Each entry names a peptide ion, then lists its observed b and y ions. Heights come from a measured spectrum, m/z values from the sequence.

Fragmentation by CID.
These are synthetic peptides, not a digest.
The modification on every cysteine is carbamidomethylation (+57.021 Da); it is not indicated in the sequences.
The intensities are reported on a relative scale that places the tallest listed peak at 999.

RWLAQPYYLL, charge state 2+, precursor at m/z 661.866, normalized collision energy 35
245.186 : 74 = y2
328.187 : 1 = b5 2+
343.188 : 4 = b2
376.714 : 5 = b6 2+
408.249 : 38 = y3
456.272 : 25 = b3
458.245 : 21 = b7 2+
527.309 : 54 = b4
539.777 : 381 = b8 2+
571.313 : 6 = y4
596.319 : 999 = b9 2+
655.367 : 266 = b5
668.365 : 96 = y5
752.420 : 5 = b6
796.424 : 36 = y6
867.461 : 15 = y7
915.484 : 84 = b7
980.545 : 5 = y8
1078.547 : 222 = b8
1166.625 : 1 = y9
1191.631 : 20 = b9

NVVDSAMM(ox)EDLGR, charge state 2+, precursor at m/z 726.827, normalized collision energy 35
214.119 : 47 = b2
232.140 : 91 = y2
313.187 : 166 = b3
345.224 : 91 = y3
428.214 : 79 = b4
434.189 : 13 = y7 2+
460.251 : 109 = y4
513.223 : 42 = y9 2+
515.246 : 55 = b5
570.737 : 152 = y10 2+
586.283 : 130 = b6
589.294 : 187 = y5
620.271 : 733 = y11 2+
669.805 : 42 = y12 2+
736.329 : 204 = y6
864.359 : 189 = b8
867.370 : 413 = y7
938.407 : 204 = y8
993.402 : 102 = b9
1025.439 : 287 = y9
1108.429 : 90 = b10
1140.466 : 999 = y10
1221.513 : 211 = b11
1239.534 : 542 = y11
1278.534 : 42 = b12

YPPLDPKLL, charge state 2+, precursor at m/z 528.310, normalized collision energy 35
245.186 : 56 = y2
261.123 : 269 = b2
293.184 : 2 = y5 2+
349.726 : 7 = y6 2+
358.176 : 24 = b3
373.281 : 11 = y3
398.252 : 289 = y7 2+
446.779 : 508 = y8 2+
462.763 : 233 = b8 2+
470.334 : 648 = y4
471.260 : 233 = b4
585.361 : 56 = y5
586.287 : 526 = b5
683.340 : 5 = b6
698.445 : 29 = y6
795.497 : 999 = y7
811.435 : 96 = b7
892.550 : 9 = y8
924.519 : 36 = b8

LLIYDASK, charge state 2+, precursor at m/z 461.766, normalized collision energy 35
147.113 : 2 = y1
210.608 : 1 = y4 2+
227.175 : 365 = b2
234.145 : 5 = y2
305.182 : 10 = y3
340.259 : 59 = b3
348.682 : 26 = y6 2+
405.224 : 7 = y7 2+
420.209 : 25 = y4
503.323 : 7 = b4
583.272 : 203 = y5
618.350 : 8 = b5
689.387 : 4 = b6
696.356 : 999 = y6
776.419 : 4 = b7
809.440 : 37 = y7

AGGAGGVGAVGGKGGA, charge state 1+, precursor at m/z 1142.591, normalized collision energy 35
332.193 : 30 = y4
371.167 : 30 = b6
389.214 : 54 = y5
446.236 : 338 = y6
470.236 : 264 = b7
527.257 : 171 = b8
545.304 : 425 = y7
598.294 : 242 = b9
616.341 : 196 = y8
673.363 : 943 = y9
697.363 : 538 = b10
754.384 : 180 = b11
772.431 : 199 = y10
811.406 : 291 = b12
829.453 : 317 = y11
886.474 : 742 = y12
939.501 : 999 = b13
957.511 : 208 = y13
996.522 : 968 = b14
1014.533 : 683 = y14
1053.544 : 675 = b15
1071.554 : 208 = y15

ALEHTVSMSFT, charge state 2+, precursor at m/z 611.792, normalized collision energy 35
185.128 : 6 = b2
267.134 : 235 = y2
314.171 : 9 = b3
326.177 : 95 = b6 2+
354.166 : 246 = y3
435.213 : 50 = b8 2+
451.230 : 28 = b4
455.210 : 2 = y8 2+
478.729 : 96 = b9 2+
485.206 : 115 = y4
519.732 : 16 = y9 2+
552.263 : 936 = b10 2+
552.278 : 936 = b5
572.238 : 317 = y5
576.274 : 8 = y10 2+
651.346 : 444 = b6
671.307 : 20 = y6
738.378 : 207 = b7
772.355 : 26 = y7
869.419 : 999 = b8
909.413 : 20 = y8
956.451 : 772 = b9
1038.456 : 44 = y9
1103.519 : 194 = b10

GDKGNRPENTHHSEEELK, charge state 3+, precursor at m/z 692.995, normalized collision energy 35
195.123 : 7 = y3 2+
236.611 : 18 = b5 2+
260.197 : 105 = y2
363.188 : 11 = b7 2+
389.239 : 60 = y3
427.709 : 22 = b8 2+
436.211 : 35 = y7 2+
472.215 : 8 = b5
504.741 : 106 = y8 2+
535.255 : 48 = b10 2+
555.265 : 51 = y9 2+
603.784 : 306 = b11 2+
628.316 : 113 = b6
647.325 : 320 = y5
672.314 : 769 = b12 2+
715.830 : 57 = b13 2+
725.334 : 122 = y12 2+
725.369 : 122 = b7
734.357 : 603 = y6
780.351 : 70 = b14 2+
803.384 : 12 = y13 2+
844.872 : 152 = b15 2+
854.411 : 85 = b8
860.406 : 46 = y14 2+
871.416 : 152 = y7
888.917 : 182 = y15 2+
909.393 : 999 = b16 2+
952.964 : 17 = y16 2+
965.936 : 470 = b17 2+
968.454 : 21 = b9
1008.474 : 44 = y8
1069.502 : 16 = b10
1206.561 : 69 = b11

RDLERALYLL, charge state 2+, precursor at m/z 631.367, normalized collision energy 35
245.186 : 77 = y2
272.135 : 321 = b2
335.685 : 243 = b5 2+
371.204 : 118 = b6 2+
385.219 : 79 = b3
408.249 : 22 = y3
427.746 : 188 = b7 2+
439.261 : 6 = y7 2+
509.277 : 999 = b8 2+
514.262 : 362 = b4
521.333 : 7 = y4
553.316 : 17 = y9 2+
565.819 : 726 = b9 2+
670.363 : 45 = b5
741.400 : 16 = b6
748.472 : 396 = y6
854.484 : 23 = b7
877.514 : 119 = y7
990.598 : 572 = y8
1017.548 : 41 = b8
1105.625 : 204 = y9
1130.632 : 6 = b9

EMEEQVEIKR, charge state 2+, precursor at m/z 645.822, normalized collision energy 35
261.090 : 92 = b2
303.214 : 364 = y2
386.737 : 291 = y6 2+
390.133 : 110 = b3
416.298 : 828 = y3
451.259 : 192 = y7 2+
515.780 : 691 = y8 2+
519.176 : 88 = b4
545.341 : 999 = y4
558.766 : 21 = b9 2+
581.300 : 682 = y9 2+
746.303 : 177 = b6
772.468 : 594 = y6
875.345 : 211 = b7
901.510 : 619 = y7
988.429 : 133 = b8
1030.553 : 476 = y8
1116.524 : 69 = b9
1161.593 : 12 = y9

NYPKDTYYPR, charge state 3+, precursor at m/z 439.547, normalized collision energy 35
175.119 : 25 = y1
218.121 : 11 = y3 2+
252.134 : 2 = b4 2+
272.172 : 50 = y2
278.114 : 143 = b2
299.653 : 7 = y4 2+
309.648 : 2 = b5 2+
350.177 : 4 = y5 2+
360.172 : 8 = b6 2+
375.166 : 5 = b3
407.690 : 21 = y6 2+
435.235 : 43 = y3
471.738 : 77 = y7 2+
520.264 : 999 = y8 2+
523.235 : 16 = b8 2+
571.761 : 2 = b9 2+
598.298 : 14 = y4
601.796 : 19 = y9 2+
618.288 : 4 = b5
699.346 : 2 = y5
719.336 : 11 = b6
814.373 : 5 = y6
882.399 : 9 = b7
942.468 : 1 = y7
1039.521 : 1 = y8
1045.463 : 1 = b8

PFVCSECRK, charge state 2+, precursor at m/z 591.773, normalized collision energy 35
245.128 : 602 = b2
296.647 : 4 = y4 2+
303.214 : 44 = y2
340.163 : 4 = y5 2+
344.197 : 200 = b3
420.179 : 66 = y6 2+
463.245 : 347 = y3
469.713 : 738 = y7 2+
504.228 : 149 = b4
518.721 : 201 = b8 2+
543.247 : 696 = y8 2+
679.319 : 450 = y5
720.302 : 99 = b6
839.350 : 999 = y6
880.333 : 28 = b7
938.418 : 793 = y7
1036.434 : 73 = b8
1085.487 : 74 = y8